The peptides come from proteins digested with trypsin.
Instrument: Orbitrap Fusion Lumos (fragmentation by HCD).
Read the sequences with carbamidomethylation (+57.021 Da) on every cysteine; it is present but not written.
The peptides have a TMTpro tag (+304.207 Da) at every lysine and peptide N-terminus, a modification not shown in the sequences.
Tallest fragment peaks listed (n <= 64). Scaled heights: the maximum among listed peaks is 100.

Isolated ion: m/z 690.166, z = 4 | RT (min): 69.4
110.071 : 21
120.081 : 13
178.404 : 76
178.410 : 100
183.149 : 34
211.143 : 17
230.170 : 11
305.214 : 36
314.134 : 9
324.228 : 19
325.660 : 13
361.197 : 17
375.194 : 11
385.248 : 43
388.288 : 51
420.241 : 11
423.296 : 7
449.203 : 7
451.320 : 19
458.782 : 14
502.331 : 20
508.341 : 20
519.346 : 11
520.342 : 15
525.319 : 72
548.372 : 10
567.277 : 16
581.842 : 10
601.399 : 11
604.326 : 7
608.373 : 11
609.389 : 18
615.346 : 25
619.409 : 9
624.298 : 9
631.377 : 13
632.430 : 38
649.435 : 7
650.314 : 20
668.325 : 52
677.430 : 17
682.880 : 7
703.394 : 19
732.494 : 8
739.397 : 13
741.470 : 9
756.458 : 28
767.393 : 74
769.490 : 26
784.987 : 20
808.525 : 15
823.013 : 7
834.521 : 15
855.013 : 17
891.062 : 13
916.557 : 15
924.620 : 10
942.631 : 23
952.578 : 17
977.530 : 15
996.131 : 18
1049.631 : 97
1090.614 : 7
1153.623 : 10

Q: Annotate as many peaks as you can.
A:
- imm. F, 120.08
- int PI-CO, 183.15
- int PI, 211.14
- intact tag, 305.21
- int PIL, 324.23
- b1, 420.24
- int VPIL, 423.30
- y1, 451.32
- int SK-H2O, 502.33
- y2, 508.34
- int SK, 520.34
- y7++, 525.32
- b2, 567.28
- int VSK-H2O, 601.40
- b3-CH4SO, 604.33
- y3, 609.39
- int VSK, 619.41
- b3-H2O, 650.31
- b3, 668.33
- b4-CH4SO, 703.39
- int LVSK, 732.49
- a4, 739.40
- y8++, 741.47
- y4, 756.46
- b4, 767.39
- y9++, 784.99
- y10++, 834.52
- b10++, 855.01
- y11++, 891.06
- int PILVSK, 942.63
- y6, 952.58
- b6, 977.53
- y13++, 996.13
- y7, 1049.63
- b7, 1090.61

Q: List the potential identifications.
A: DM[+15.9949]TVPILVSKPPVFTGK (99%)

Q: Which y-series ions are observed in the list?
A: y1, y2, y3, y4, y6, y7, y8, y9, y10, y11 and y13.